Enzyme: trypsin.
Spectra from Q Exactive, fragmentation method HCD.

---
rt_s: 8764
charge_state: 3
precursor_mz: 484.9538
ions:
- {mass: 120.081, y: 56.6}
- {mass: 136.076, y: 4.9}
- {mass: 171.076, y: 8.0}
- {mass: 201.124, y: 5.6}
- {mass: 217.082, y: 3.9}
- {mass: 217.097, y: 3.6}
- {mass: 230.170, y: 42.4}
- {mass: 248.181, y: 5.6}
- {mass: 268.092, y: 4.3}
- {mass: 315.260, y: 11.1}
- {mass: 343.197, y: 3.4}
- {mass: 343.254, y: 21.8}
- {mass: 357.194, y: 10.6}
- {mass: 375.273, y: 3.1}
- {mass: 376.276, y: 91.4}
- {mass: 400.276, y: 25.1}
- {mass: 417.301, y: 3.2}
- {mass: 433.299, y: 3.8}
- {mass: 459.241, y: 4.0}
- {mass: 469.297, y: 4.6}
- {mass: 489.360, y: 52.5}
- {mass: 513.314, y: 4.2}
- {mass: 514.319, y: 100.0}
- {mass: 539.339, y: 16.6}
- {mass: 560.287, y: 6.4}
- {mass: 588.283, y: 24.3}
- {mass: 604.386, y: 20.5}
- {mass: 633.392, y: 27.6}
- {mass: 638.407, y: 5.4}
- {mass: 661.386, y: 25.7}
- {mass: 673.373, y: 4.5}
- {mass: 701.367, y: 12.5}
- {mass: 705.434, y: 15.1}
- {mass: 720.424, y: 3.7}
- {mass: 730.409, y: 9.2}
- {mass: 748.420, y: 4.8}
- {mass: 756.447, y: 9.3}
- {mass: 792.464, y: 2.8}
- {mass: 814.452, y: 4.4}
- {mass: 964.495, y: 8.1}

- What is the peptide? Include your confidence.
  [TMT6plex]-IGNFSTDIK[TMT6plex]
P(correct): 0.99

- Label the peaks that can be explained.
  376.276 y1 | 489.360 y2 | 604.386 y3 | 705.434 y4 | 792.464 y5 | 343.254 b1 | 400.276 b2 | 514.319 b3 | 661.386 b4 | 748.420 b5 | 964.495 b7 | 730.409 b5-H2O | 315.260 a1 | 633.392 a4 | 720.424 a5 | 217.082 int(TD) | 120.081 imm(F) | 230.170 cleaved tag

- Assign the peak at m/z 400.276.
  That's b2 at m/z 400.276, in other words the first 2 residues (IG), charge 1+.

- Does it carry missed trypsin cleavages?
  No missed cleavages.